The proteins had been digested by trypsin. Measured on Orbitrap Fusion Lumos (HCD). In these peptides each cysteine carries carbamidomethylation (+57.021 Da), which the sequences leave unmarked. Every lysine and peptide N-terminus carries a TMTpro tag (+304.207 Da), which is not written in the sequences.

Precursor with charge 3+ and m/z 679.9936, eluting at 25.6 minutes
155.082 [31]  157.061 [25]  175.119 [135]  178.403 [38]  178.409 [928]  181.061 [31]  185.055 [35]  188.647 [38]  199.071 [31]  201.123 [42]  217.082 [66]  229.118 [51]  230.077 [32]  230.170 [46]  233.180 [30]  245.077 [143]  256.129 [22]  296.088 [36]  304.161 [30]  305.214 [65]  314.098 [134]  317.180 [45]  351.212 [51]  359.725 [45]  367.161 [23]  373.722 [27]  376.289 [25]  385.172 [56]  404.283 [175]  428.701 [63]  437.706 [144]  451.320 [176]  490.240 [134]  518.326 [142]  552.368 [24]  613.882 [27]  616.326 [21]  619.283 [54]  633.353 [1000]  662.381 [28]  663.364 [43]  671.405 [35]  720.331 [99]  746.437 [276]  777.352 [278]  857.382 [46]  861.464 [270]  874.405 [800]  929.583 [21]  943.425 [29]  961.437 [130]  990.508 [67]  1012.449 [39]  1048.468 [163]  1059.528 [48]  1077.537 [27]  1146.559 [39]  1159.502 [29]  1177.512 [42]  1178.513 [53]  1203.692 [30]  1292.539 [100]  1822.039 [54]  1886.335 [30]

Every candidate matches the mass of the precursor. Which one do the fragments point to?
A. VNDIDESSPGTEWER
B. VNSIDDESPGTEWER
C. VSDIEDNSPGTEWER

A, peptide VNDIDESSPGTEWER. b and y ions that find a matching peak: 19 for A, 12 for B and 11 for C.

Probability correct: 0.99
Fragment ions: internal PG (155.082), y1 (175.119), internal ES-H2O (199.071), internal DI-CO (201.123), internal ES (217.082), internal DI (229.118), internal ND (230.077), internal DE (245.077), internal PGT (256.129), y2 (304.161), whole tag (305.214), a1 (376.289), internal PGTE (385.172), b1 (404.283), y7-H2O++ (428.701), y7++ (437.706), y3 (490.240), b2 (518.326), b3-NH3 (616.326), y4 (619.283), b3 (633.353), y5 (720.331), b4 (746.437), y6 (777.352), y7-NH3 (857.382), b5 (861.464), y7 (874.405), y8-H2O (943.425), y8 (961.437), b6 (990.508), y9 (1048.468), b7-H2O (1059.528), b7 (1077.537), b8-H2O (1146.559), y10-H2O (1159.502), y10 (1177.512), y10 iso1 (1178.513), y11 (1292.539)